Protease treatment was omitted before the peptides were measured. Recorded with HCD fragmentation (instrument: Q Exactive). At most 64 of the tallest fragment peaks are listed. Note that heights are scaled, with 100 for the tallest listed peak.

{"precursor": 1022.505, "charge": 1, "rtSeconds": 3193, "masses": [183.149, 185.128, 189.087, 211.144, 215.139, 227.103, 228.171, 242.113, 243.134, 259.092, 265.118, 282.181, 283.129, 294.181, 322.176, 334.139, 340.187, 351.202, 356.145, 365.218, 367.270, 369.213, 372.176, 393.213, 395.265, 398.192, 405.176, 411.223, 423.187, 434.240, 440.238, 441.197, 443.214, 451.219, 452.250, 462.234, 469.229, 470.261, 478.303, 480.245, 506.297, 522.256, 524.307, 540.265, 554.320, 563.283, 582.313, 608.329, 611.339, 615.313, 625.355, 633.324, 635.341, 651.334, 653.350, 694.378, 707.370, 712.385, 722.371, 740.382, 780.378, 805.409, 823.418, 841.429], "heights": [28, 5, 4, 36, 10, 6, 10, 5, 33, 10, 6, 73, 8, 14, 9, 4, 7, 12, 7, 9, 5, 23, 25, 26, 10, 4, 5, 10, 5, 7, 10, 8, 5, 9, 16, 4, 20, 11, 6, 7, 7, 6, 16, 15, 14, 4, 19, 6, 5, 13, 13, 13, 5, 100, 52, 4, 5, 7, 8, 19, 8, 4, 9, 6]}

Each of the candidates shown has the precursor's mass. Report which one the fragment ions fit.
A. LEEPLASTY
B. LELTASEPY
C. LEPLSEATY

Answer: A
For the b and y ions, the match counts are 11 for A, 3 for B and 6 for C.

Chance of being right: 0.99
Labelled peaks:
mz,ion
183.149,internal-PL-CO
185.128,internal-LA
189.087,internal-ST
211.144,internal-PL
215.139,a2
227.103,internal-EP
243.134,b2
259.092,internal-EE
265.118,y2-H2O
282.181,internal-PLA
283.129,y2
322.176,internal-EPL-H2O
340.187,internal-EPL
356.145,internal-EEP
369.213,internal-PLAS
372.176,b3
411.223,internal-EPLA
423.187,y4-H2O
441.197,y4
451.219,b4-H2O
469.229,b4
470.261,internal-PLAST
554.320,a5
582.313,b5
625.355,a6
633.324,y6-H2O
635.341,b6-H2O
651.334,y6
653.350,b6
712.385,a7
722.371,b7-H2O
740.382,b7
780.378,y7
823.418,b8-H2O
841.429,b8